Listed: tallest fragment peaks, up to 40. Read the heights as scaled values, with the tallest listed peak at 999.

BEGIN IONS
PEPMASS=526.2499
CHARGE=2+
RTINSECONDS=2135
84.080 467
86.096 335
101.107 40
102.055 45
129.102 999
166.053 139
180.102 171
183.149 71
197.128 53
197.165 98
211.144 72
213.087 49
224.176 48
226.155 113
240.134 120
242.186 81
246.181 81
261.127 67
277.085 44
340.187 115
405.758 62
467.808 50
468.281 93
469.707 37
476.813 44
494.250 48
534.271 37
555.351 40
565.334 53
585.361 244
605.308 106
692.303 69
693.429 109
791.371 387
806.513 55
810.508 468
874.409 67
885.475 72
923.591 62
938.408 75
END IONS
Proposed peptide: IM[+15.9949]GEAMERV (very likely, 85%); else LM[+15.9949]GEVMREA (long shot, 15%)
More than one peptide fits the precursor and some of the fragments.
PTMs: oxidation on M2 | Formula: C42H74N12O15S2 | Intensity explained: 23% | Bond coverage: 4 of 8 | Protein match: Threonine--tRNA ligase 1, cytoplasmic (TARS1, P26639) | Residues: 160-168
Interpreted peaks (top candidate): [(791.371, "y7"), (86.096, "Imm-L/I"), (605.308, "y5"), (938.408, "y8"), (874.409, "y8-CH4SO"), (261.127, "b2"), (197.128, "b2-CH4SO"), (494.250, "parent-CH4SO++"), (102.055, "Imm-E"), (469.707, "y8++"), (534.271, "y4")]
Looks chimeric with: KLPKPLEKV, 2+, precursor 526.35. Ions: b2 242.186, y2 246.181, y5 585.361, b7 806.513, y7 810.508, y8 923.591

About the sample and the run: The sample originates from Homo sapiens. No protease digestion was performed before the peptides were measured. Instrument = Orbitrap Fusion; fragmentation = HCD.